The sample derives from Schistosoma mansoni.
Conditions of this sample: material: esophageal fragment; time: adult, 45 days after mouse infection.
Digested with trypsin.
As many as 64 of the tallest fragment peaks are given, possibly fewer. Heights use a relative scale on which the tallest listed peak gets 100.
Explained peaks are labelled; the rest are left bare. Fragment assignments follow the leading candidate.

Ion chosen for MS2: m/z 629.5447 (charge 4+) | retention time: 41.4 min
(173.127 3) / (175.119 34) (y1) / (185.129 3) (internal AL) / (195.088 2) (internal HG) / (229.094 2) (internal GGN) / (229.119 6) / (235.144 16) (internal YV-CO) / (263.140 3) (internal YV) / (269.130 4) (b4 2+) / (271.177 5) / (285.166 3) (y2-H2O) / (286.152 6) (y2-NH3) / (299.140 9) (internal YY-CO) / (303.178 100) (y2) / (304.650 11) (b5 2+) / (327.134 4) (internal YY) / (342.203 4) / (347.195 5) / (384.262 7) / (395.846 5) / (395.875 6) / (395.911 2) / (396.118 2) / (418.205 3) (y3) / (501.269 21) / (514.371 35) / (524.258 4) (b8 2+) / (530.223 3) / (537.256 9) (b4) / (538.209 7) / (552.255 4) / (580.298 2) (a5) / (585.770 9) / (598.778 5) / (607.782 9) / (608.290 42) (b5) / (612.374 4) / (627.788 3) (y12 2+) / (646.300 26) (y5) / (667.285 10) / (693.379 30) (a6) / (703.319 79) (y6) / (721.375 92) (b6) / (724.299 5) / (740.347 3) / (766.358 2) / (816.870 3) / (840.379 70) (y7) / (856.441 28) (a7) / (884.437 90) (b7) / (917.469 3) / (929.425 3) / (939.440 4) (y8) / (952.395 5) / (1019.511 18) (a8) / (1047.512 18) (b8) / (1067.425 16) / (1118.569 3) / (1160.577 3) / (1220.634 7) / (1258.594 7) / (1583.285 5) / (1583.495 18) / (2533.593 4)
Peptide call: HRNEALYYVDSGGNVHGPMDQR
Conf.: 99%
Mods: none | Theoretical neutral mass: 2514.1459 Da | Explained intensity: 75% | Backbone bonds with an ion: 13 of 21 | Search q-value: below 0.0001 | Measured neutral mass: 2514.150 Da